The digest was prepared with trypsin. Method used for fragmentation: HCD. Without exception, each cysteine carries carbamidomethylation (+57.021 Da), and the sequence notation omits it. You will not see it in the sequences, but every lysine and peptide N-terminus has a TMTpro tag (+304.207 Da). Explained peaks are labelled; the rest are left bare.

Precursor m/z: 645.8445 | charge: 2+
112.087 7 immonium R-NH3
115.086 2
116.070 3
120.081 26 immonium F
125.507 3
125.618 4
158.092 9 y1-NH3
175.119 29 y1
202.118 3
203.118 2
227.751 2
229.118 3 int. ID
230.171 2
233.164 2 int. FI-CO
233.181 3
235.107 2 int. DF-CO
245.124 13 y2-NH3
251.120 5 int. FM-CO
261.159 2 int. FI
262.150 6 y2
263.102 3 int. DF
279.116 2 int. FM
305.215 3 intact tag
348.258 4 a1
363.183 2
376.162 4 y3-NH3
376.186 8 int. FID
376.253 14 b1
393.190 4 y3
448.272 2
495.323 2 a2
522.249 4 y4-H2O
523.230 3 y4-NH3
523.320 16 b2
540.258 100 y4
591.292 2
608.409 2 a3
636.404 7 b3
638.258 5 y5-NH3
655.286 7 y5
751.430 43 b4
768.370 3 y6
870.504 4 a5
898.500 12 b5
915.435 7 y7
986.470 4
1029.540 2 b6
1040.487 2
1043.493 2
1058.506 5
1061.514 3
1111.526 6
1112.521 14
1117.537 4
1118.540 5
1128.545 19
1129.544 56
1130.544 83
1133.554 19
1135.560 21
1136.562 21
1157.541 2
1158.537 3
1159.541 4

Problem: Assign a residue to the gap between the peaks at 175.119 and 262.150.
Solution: Observed difference: 87.031. Matching residue: serine (S). Residue mass: 87.032.

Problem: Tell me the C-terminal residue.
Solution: R = arginine.

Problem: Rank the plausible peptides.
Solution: AFIDFMSR (0.99)

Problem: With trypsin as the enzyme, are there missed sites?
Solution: No site was missed.